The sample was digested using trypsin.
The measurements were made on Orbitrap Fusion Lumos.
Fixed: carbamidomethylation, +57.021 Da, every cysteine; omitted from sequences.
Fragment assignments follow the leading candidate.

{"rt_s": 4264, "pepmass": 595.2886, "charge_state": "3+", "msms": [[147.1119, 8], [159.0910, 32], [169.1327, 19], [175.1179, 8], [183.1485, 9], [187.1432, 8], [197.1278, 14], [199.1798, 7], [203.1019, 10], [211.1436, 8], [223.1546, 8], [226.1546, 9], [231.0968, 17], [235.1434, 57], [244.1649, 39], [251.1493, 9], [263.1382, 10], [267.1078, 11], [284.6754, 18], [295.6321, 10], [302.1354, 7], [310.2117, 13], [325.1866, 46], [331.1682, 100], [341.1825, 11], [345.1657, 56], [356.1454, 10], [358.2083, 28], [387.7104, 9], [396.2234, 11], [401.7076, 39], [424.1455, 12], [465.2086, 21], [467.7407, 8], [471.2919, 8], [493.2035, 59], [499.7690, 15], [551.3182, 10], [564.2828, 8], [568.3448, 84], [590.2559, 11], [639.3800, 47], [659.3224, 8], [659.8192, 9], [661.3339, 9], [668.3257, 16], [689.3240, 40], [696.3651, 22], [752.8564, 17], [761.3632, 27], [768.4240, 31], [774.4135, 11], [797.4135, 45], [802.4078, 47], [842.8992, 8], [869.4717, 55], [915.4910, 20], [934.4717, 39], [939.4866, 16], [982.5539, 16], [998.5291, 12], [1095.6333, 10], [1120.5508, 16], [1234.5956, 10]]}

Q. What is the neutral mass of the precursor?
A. Applying (m/z − 1.00728) × 3 yields 1782.844 Da.

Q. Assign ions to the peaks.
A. [(175.1179, "y1 +R"), (696.3651, "y6"), (797.4135, "y7 +T"), (934.4717, "y8 +H"), (467.7407, "y8 2+"), (1120.5508, "y9 +W"), (1234.5956, "y10 +N"), (668.3257, "y11 2+ +T"), (761.3632, "y12 2+ +W"), (842.8992, "y13 2+ +Y"), (263.1382, "b2 +VY"), (659.3224, "y11-H2O 2+"), (752.8564, "y12-NH3 2+"), (235.1434, "a2"), (159.0910, "imm W"), (659.8192, "y11-H2O 2+ M+1")]

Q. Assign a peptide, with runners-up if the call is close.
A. VYWTNWHTGTISYR 99%

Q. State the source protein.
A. Prolow-density lipoprotein receptor-related protein 1 (LRP1, Q07954), residues 3914 to 3927.

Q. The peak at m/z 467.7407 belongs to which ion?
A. The peak at m/z 467.7407 comes from y8 2+, that is, the last 8 residues (HTGTISYR), charge 2+.

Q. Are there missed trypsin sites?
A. It has none.

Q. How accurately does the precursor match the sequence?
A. Using the theoretical m/z of 595.2899, one obtains an error of -2.1 ppm.